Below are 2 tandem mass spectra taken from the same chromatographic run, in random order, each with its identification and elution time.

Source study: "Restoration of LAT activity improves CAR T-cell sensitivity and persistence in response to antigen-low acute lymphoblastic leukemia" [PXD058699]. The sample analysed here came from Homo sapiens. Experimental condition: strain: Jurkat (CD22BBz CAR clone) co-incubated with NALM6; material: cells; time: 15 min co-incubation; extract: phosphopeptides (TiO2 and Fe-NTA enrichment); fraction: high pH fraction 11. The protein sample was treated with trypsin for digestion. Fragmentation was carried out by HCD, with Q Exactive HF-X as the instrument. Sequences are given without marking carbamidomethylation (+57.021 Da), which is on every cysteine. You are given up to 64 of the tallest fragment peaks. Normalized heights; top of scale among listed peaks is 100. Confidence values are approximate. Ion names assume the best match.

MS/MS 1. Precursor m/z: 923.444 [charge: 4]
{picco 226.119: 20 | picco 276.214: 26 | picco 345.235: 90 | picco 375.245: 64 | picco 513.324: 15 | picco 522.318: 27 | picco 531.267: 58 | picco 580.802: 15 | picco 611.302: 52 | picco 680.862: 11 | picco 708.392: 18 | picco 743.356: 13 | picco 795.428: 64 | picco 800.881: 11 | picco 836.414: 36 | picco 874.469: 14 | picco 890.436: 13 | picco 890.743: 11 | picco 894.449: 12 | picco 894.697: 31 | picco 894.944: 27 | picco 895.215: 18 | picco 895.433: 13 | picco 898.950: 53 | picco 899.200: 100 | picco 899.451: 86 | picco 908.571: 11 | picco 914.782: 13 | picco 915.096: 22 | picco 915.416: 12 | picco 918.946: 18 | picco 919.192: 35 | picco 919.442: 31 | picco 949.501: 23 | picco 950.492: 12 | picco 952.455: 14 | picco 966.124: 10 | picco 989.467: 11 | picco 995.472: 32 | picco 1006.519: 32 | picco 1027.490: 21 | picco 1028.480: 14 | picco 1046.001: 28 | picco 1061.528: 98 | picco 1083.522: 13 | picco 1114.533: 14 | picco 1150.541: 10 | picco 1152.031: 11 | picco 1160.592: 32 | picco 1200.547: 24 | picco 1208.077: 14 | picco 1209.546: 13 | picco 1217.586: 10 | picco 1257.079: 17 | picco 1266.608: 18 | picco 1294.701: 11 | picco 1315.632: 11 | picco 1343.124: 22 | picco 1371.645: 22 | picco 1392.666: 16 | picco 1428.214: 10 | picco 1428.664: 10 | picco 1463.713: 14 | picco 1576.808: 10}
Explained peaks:
ion	m/z
int PQ	226.119
b_2	276.214
b_3-98	345.235
y_3	375.245
b_5-98	513.324
y_4	522.318
y_8^2	531.267
y_9^2	580.802
b_5	611.302
y_11^2	680.862
y_5	708.392
y_18^3	743.356
y_6	795.428
b_15^2	800.881
b_7	836.414
p-98^4	898.950
p-98^4 isotope	899.200
p-98^4 2nd isotope	899.451
p-18^4	918.946
p-17^4	919.192
p-17^4 isotope	919.442
b_8	949.501
y_25^3	952.455
b_26^3	966.124
y_16^2	995.472
b_9	1006.519
y_27^3	1027.490
y_17^2	1046.001
y_8	1061.528
y_29^3	1083.522
y_18^2	1114.533
y_9	1160.592
b_22-18^2	1200.547
b_22^2	1209.546
b_23-18^2	1257.079
b_13-98	1294.701
b_24^2	1315.632
y_23^2	1343.124
y_24^2	1371.645
b_13	1392.666
b_14	1463.713
Peptide: R[Label:13C(6)]LS[Phospho]PAPQLGPSSDAHTSYYSESLVHESWFPPR[Label:13C(6)]
How sure: 99%
RT: 97.2 min

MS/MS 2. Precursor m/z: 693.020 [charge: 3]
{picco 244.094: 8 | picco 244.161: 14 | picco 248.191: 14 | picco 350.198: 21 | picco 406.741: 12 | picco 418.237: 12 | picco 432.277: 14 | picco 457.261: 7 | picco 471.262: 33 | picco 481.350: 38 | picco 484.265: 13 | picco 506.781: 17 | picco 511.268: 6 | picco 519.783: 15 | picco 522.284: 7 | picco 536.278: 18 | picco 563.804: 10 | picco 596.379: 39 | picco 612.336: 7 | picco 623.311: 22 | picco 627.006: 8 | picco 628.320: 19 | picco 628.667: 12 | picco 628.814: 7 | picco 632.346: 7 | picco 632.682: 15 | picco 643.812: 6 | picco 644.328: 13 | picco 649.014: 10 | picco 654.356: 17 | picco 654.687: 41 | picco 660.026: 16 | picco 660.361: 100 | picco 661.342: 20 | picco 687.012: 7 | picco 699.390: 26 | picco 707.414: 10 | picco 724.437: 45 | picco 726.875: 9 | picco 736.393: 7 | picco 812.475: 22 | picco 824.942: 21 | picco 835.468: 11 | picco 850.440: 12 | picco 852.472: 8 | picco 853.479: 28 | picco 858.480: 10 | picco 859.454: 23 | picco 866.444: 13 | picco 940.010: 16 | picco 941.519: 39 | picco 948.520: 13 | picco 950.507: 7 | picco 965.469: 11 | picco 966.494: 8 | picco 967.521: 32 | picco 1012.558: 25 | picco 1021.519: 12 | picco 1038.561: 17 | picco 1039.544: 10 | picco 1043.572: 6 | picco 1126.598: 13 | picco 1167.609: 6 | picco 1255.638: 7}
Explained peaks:
ion	m/z
int QD	244.094
y_2	248.191
b_6-98^2	350.198
b_7-98^2	406.741
y_7-18^2	418.237
b_8-98^2	471.262
y_4	481.350
y_8^2	484.265
b_9-98^2	506.781
y_9-17^2	511.268
y_9^2	519.783
b_10-98^2	563.804
y_5	596.379
b_11-98^2	628.320
y_16^3	632.682
p-98^3	660.361
p-18^3	687.012
b_6-98	699.390
y_6-17	707.414
y_6	724.437
b_7-98	812.475
y_7-18	835.468
y_7	853.479
b_15-98^2	866.444
y_16-17^2	940.010
b_8-98	941.519
y_16^2	948.520
y_8	967.521
b_9-98	1012.558
y_9	1038.561
b_10-98	1126.598
y_10	1167.609
b_11-98	1255.638
Peptide: T[Phospho]PLR[Label:13C(6)]QDLEANEQDAR[Label:13C(6)]PK[Label:2H(4)]
How sure: 99%
RT: 48.0 min